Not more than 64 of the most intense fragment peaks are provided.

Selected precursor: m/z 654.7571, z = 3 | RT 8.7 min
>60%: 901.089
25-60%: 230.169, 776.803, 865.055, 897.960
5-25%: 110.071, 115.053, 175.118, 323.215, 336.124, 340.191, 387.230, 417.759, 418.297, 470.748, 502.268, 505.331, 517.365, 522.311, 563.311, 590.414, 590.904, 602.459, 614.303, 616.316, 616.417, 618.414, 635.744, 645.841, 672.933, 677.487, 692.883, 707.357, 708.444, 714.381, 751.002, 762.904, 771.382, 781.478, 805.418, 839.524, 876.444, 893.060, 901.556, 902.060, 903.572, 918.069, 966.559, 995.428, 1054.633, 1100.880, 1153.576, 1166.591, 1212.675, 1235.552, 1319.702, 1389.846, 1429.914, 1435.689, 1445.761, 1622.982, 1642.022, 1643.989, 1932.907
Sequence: (+304.21)-LSIYNALK(+304.21)K(+304.21)
Certainty: 90%
PTMs: a TMTpro tag on the N-terminus, a TMTpro tag on K8 and a TMTpro tag on K9 | Monoisotopic mass: 1961.2495 Da | Mass error: -0.0 ppm | Intensity explained: 10% | Bond coverage: 5 of 8 | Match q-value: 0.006 | Protein: Plectin (PLEC, Q15149) | Position in protein: 3175-3183 | Species: Homo sapiens | Observed mass: 1961.249 Da | Stretches of unproven order: N5-A6, L7-K9
Explained peaks:
672.933  y6 2+
418.297  b1
505.331  b2
618.414  b3
781.478  b4
966.559  b6
590.414  a3

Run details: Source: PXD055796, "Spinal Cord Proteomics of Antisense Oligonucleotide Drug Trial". Derived from Homo sapiens. The sample: run type: fraction series; material: spinal cord tissue; extract: high-pH reversed-phase peptide fraction; fraction: 58. Protease: trypsin. Acquisition details: instrument Orbitrap Astral, fragmentation HCD.